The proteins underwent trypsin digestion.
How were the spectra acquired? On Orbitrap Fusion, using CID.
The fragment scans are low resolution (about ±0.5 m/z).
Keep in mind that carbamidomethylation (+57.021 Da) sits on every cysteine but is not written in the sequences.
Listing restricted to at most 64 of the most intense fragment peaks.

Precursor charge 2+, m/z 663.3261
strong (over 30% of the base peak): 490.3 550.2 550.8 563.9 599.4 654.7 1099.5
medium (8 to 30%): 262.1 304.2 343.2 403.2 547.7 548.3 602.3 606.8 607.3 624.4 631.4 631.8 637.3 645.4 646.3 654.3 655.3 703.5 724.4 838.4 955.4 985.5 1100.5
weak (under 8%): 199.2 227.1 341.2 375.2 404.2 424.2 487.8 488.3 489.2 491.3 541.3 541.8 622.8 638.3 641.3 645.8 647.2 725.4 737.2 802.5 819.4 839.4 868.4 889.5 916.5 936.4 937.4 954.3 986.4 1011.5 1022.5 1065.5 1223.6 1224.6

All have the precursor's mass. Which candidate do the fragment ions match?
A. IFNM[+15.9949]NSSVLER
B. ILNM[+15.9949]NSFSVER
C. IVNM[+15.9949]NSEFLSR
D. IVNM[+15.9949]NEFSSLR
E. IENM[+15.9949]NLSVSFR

B
b and y ions matched: 5 for A, 15 for B, 3 for C, 2 for D and 2 for E.

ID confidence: almost certain, 99%
Explained peaks: 199.2 a2+ | 227.1 b2+ | 304.2 y2+ | 341.2 b3+ | 403.2 y3+ | 404.2 y3+ 13C | 488.3 b4+ | 490.3 y4+ | 491.3 y4+ 13C | 541.3 y9-H2O++ | 550.2 y9++ | 602.3 b5+ | 606.8 y10++ | 637.3 y5+ | 638.3 y5+ 13C | 654.7 p-H2O++ | 724.4 y6+ | 725.4 y6+ 13C | 819.4 b7-NH3+ | 838.4 y7+ | 839.4 y7+ 13C | 985.5 y8+ | 986.4 y8+ 13C | 1022.5 b9+ | 1099.5 y9+ | 1100.5 y9+ 13C